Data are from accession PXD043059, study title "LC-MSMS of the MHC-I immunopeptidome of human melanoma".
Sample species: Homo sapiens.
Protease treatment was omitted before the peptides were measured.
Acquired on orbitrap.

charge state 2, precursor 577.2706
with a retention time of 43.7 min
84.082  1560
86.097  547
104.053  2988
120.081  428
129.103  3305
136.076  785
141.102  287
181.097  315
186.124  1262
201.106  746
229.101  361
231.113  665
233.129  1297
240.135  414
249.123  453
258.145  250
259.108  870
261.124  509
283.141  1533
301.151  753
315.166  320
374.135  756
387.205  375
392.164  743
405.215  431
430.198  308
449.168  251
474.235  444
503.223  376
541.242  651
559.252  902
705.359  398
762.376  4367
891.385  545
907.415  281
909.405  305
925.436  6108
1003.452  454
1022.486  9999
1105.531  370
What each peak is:
- 705.359: y6
- 762.376: y7 +G
- 925.436: y8 +Y
- 1022.486: y9 +P
- 229.101: b2 +MP
- 392.164: b3 +Y
- 315.166: y3-H2O
- 301.151: y5-NH3²⁺
- 201.106: a2
- 233.129: internal PY-CO
- 261.124: internal PY
- 86.097: L/I immonium
- 104.053: M immonium
- 136.076: Y immonium
First choice: MPYGSRENSL [90%]
Chemical formula: C48H76N14O17S
Theoretical neutral mass: 1152.5234 Da
Cleavages seen: 4 of 9
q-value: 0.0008
Species: Homo sapiens
Observed mass: 1152.527 Da